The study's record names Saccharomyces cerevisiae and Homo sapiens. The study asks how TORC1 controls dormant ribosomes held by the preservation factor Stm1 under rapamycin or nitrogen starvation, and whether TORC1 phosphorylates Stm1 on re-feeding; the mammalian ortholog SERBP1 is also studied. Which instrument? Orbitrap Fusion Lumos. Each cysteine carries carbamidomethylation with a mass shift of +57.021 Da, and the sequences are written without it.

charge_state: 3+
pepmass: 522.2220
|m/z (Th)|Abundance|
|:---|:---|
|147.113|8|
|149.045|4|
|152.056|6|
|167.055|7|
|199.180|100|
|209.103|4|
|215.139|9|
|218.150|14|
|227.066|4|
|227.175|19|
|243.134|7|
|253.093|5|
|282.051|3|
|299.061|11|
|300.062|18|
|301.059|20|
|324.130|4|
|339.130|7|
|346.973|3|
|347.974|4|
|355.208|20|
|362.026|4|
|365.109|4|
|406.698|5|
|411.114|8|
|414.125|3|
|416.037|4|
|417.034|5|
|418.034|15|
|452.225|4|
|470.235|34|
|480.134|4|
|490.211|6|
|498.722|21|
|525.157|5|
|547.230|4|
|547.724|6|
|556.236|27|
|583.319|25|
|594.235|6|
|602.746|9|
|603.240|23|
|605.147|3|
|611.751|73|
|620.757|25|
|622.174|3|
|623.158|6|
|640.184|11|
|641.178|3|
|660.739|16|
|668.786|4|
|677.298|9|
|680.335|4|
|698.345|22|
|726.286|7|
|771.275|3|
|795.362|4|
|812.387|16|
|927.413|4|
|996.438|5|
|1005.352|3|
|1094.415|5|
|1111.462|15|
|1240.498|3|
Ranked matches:
- LIEDS[Phospho]DNDIDHAK, 99%
Modified residues: phosphorylation on S5
Chemical formula: C61H98N17O29P
Calculated monoisotopic mass: 1563.6454 Da
Intensity explained: 60%
Fragment matches:
| m/z | ion |
|---|---|
| 147.11 | y1 |
| 218.15 | y2 |
| 355.21 | y3 |
| 470.24 | y4 |
| 583.32 | y5 |
| 698.35 | y6 |
| 812.39 | y7 |
| 406.70 | y7++ |
| 927.41 | y8 |
| 1094.42 | y9 |
| 726.29 | y12++ |
| 227.18 | b2 |
| 452.23 | y4-H2O |
| 680.34 | y6-H2O |
| 795.36 | y7-NH3 |
| 996.44 | y9-H3PO4 |
| 498.72 | y9-H3PO4++ |
| 1111.46 | y10-H3PO4 |
| 556.24 | y10-H3PO4++ |
| 1240.50 | y11-H3PO4 |
| 620.76 | y11-H3PO4++ |
| 660.74 | y11-H2O++ |
| 677.30 | y12-H3PO4++ |
| 199.18 | a2 |
| 209.10 | internal HA |
| 215.14 | internal IE-CO |
| 243.13 | internal IE |
| 253.09 | internal DH |
| 324.13 | internal DHA |
| 525.16 | internal IEDS[Phospho] |